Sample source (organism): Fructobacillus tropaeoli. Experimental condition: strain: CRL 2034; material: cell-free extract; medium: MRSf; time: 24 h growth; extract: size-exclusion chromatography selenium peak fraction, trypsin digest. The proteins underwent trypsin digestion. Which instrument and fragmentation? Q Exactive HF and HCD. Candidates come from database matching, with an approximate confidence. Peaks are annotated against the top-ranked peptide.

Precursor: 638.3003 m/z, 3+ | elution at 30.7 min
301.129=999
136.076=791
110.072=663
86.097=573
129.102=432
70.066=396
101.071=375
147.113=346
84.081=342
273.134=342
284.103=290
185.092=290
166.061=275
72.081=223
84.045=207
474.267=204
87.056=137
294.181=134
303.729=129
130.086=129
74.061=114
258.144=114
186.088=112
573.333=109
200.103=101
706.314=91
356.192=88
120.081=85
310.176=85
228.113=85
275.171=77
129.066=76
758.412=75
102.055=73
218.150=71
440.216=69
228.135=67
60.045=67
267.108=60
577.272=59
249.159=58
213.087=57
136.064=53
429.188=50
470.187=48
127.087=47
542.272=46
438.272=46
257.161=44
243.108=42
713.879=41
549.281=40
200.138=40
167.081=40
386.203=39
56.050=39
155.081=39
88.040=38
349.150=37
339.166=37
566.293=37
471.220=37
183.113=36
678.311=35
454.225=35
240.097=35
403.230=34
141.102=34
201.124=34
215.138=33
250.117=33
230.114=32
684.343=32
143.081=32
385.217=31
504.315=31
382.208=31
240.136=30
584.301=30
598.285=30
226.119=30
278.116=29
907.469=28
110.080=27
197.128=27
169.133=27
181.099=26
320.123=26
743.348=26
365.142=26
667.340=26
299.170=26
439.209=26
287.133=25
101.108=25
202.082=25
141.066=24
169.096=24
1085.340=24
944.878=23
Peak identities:
147.113  y1 +K
74.061  y1++
310.176  y2 +Y
438.272  y3 +K
907.469  y8
454.225  y8++
301.129  b2 +YH
439.209  b7++
129.102  y1-H2O
130.086  y1-NH3
273.134  a2
101.071  GA-CO internal
127.087  PG-CO internal
129.066  GA internal
155.081  PG internal
185.092  PD-CO internal
200.138  LN-CO internal
213.087  PD internal
226.119  PGA internal
228.135  LN internal
267.108  HE internal
440.216  PDLN internal
470.187  PGAED internal
577.272  PDLNH internal
598.285  PGAEDK internal
706.314  PDLNHE internal
70.066  Imm-P
84.045  Imm-E-H2O
84.081  Imm-K-NH3
86.097  Imm-L/I
87.056  Imm-N
88.040  Imm-D
101.108  Imm-K
102.055  Imm-E
110.072  Imm-H
136.076  Imm-Y
Peptide call: YHPDLNHEPGAEDKYK
Confidence: 90%
PTMs: none; Formula: C85H121N23O28; Mass error: +2.1 ppm; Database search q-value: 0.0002; Organism: Fructobacillus tropaeoli; Measured neutral mass: 1911.879 Da; Stretches of unproven order: Y1-H2, P3-H7, P9-D13